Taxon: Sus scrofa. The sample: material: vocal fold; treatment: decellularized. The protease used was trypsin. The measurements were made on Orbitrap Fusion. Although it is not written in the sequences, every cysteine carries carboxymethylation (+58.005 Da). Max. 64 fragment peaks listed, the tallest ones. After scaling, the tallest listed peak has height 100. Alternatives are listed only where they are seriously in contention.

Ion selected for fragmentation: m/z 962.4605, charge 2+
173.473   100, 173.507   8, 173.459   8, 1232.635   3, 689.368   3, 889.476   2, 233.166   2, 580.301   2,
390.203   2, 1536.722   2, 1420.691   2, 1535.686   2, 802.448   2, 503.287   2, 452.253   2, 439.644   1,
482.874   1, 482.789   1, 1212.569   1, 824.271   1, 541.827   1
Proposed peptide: FLQDCQELSLWINEK
Est. probability: 0.90
Also possible: nothing close
Modified residues: only the fixed ones; Calculated mass: 1922.9084 Da; Intensity explained: 11%; Backbone bonds with an ion: 7 of 14; Measured neutral mass: 1922.906 Da
Ion assignments:
233.166	a2
390.203	y3
503.287	y4
689.368	y5
802.448	y6
889.476	y7
1420.691	y11
1535.686	y12